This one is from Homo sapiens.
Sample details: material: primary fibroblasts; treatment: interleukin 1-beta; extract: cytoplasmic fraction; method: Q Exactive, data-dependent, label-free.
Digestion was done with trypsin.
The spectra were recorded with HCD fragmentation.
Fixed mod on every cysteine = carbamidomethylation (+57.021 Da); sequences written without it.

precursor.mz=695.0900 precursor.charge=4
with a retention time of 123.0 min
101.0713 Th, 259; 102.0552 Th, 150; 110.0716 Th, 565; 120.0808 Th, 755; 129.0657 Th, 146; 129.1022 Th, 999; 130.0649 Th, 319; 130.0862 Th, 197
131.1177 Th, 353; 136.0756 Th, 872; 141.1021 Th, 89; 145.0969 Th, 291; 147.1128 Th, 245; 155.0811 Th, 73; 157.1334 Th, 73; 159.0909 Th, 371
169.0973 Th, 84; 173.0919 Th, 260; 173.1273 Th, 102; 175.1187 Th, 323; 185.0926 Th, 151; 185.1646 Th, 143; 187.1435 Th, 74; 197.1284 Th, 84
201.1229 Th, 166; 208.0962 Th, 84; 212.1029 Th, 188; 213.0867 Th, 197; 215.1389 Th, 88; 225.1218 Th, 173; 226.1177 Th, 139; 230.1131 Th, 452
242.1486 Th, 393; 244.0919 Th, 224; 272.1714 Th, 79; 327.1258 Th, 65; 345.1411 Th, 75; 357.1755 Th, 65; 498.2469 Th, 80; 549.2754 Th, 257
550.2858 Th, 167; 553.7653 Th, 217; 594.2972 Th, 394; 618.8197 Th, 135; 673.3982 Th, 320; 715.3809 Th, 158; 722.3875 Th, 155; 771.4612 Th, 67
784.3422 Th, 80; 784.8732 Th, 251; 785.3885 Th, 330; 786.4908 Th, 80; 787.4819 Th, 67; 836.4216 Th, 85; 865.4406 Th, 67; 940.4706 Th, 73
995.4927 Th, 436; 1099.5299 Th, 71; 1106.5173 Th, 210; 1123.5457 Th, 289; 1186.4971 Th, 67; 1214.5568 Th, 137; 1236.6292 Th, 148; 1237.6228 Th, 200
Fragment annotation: 120.0808 [immonium F], 110.0716 [immonium H], 995.4927 [y9], 594.2972 [y5], 242.1486 [b2], 159.0909 [immonium W], 175.1187 [y1], 1123.5457 [y10], 101.0713 [immonium Q], 553.7653 [y10-NH3++], 1106.5173 [y10-NH3], 1237.6228 [y11 M+1], 225.1218 [b2-NH3], 722.3875 [y6], 102.0552 [immonium E], 1236.6292 [y11], 618.8197 [y11++], 784.3422 [b7], 498.2469 [y9++], 345.1411 [int TDQ], 940.4706 [y16++], 357.1755 [int DQL]
Match: LQSGTHCLWTDQLLQGSEKGFQSR isolated at M+1, 75%; LQSGTHCLWTDQ(deam)LLQGSEKGFQSR, 15%
Protein match: Metalloproteinase inhibitor 1 (TIMP1, P01033); Protein positions: 162-185; Organism: Homo sapiens; Neutral mass: 2776.331 Da (M+1 peak)